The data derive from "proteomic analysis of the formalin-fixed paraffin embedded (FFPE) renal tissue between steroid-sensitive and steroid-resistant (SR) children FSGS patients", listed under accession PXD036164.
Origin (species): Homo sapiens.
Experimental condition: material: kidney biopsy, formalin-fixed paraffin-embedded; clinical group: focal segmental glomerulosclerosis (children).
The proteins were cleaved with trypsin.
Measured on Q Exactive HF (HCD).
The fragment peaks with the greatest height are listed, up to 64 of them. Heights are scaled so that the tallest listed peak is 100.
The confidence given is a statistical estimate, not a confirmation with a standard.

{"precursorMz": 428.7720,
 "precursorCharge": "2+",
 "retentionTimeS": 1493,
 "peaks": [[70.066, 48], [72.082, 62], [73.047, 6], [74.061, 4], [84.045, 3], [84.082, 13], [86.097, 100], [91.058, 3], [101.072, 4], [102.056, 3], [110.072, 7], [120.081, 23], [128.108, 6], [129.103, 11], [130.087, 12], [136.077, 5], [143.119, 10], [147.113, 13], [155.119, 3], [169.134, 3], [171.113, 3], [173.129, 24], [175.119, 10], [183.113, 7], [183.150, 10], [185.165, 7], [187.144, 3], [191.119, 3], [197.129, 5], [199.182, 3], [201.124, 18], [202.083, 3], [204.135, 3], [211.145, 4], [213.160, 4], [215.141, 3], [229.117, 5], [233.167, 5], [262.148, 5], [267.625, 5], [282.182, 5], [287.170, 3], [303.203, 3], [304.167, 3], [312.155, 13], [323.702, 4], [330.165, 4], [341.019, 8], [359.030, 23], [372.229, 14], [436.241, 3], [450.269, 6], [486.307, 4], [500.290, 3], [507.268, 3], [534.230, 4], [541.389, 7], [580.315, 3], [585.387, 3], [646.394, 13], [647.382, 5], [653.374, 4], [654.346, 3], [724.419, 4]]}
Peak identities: {"70.066": "Imm-P", "72.082": "Imm-V", "84.082": "Imm-K-NH3", "86.097": "Imm-L/I", "120.081": "Imm-F", "129.103": "y1-H2O", "130.087": "y1-NH3", "147.113": "y1", "169.134": "internal PV-CO", "183.150": "a2", "197.129": "internal PV", "211.145": "b2", "303.203": "y2", "304.167": "internal FK[+27.9949]", "323.702": "y5++", "372.229": "y6++", "450.269": "y3", "500.290": "internal PVFK[+27.9949]", "646.394": "y5"}
Proposed peptides: {"LPPVFK[+27.9949]K": "65%", "anything else": "35%"}